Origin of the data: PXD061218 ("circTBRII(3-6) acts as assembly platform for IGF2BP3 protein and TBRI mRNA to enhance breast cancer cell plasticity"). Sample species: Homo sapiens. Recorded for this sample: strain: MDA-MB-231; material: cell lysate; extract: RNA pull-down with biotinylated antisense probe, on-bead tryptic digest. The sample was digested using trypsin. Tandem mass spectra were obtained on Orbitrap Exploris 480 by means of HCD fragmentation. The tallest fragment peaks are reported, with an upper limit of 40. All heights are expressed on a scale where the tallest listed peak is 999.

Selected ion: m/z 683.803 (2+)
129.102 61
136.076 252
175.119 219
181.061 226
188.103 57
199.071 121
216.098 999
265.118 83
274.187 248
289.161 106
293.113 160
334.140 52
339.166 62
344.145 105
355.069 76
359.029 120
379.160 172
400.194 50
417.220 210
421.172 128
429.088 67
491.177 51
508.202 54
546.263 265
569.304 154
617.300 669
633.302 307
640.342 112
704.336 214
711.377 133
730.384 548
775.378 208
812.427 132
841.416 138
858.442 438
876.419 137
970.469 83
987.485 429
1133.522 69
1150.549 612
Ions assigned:
y1: 175.119
y2: 274.187
b3: 344.145
b4: 491.177
y5-CH4SO: 569.304
y5: 633.302
y6-CH4SO: 640.342
y6: 704.336
y7-CH4SO: 711.377
y7: 775.378
y8-CH4SO: 812.427
y8: 876.419
Ranked matches: {"IDDM[+15.9949]TAAPM[+15.9949]DVR": 0.99}
Formula: C54H91N15O22S2
Monoisotopic mass: 1365.5905 Da
Bond coverage: 7 of 11
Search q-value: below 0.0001
Organism: Homo sapiens
Precursor neutral mass: 1365.591 Da
Order not shown by the fragments: I1-D3, P8-D10